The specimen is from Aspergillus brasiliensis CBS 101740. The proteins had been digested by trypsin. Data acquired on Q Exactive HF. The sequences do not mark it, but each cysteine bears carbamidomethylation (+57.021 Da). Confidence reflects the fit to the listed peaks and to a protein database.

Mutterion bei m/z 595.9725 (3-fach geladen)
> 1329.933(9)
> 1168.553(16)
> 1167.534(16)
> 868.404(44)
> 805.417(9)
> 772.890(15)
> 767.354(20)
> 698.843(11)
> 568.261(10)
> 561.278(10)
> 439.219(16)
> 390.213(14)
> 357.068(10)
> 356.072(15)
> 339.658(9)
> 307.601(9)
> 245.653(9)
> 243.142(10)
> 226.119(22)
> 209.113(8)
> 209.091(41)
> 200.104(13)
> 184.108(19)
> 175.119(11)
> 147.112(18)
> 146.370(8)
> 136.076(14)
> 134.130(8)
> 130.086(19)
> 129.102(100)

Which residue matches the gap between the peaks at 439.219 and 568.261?
Delta = 129.042; match: glutamate (E) (residue mass 129.043).

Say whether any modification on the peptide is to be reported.
Modifications to report: none.

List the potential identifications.
NKFTKGEITAQEYEK
Assignment confidence: high
Other contenders: none found

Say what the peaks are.
129.102 y1-H2O, 130.086 y1-NH3, 136.076 Imm-Y, 147.112 y1, 200.104 int. AQ, 226.119 b2-NH3, 243.142 b2, 339.658 y5-H2O 2+, 390.213 b3, 439.219 y3, 568.261 y4, 698.843 y12 2+, 767.354 y6, 805.417 b7, 868.404 y7, 1167.534 y10

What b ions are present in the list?
b2, b3 and b7.

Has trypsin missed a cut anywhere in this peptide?
The chain stayed uncut after K2 and K5, which makes 2.

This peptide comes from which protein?
5-methyltetrahydropteroyltriglutamate--homocysteine S-methyltransferase (ASPBRDRAFT_31046, A0A1L9UI03), residues 462 to 476.